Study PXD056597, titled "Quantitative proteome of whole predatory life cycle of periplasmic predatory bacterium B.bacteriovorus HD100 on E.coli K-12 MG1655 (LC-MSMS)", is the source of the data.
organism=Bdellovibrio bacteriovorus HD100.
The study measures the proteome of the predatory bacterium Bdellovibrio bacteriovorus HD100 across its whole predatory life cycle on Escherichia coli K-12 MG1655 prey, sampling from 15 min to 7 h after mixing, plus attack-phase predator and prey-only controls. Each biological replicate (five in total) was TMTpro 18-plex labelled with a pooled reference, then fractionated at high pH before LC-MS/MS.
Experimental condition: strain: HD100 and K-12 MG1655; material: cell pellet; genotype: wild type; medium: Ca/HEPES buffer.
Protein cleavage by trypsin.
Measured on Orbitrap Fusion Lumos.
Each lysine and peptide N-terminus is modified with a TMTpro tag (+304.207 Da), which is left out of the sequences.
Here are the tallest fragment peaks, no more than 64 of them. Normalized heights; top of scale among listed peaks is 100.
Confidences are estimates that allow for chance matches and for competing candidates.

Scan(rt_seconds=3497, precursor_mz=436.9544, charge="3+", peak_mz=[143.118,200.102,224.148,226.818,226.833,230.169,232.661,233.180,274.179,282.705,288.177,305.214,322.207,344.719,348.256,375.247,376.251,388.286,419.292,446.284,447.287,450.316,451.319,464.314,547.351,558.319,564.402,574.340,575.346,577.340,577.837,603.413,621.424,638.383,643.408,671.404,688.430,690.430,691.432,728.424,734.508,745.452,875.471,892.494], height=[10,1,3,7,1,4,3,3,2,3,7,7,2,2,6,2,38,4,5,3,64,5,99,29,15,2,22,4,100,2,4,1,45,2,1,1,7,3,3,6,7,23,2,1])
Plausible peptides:
  AAQLGLK (50%)
  AAQIGLK (50%)
Precursor neutral mass: 1307.841 Da
Identified fragments for the first candidate:
  200.10 int AQ
  282.71 y2 2+
  305.21 tag ion
  348.26 a1
  376.25 b1
  419.29 a2
  447.29 b2
  451.32 y1
  547.35 a3
  558.32 b3-NH3
  564.40 y2
  575.35 b3
  603.41 y3-H2O
  621.42 y3
  671.40 b4-NH3
  688.43 b4
  728.42 b5-NH3
  734.51 y4
  745.45 b5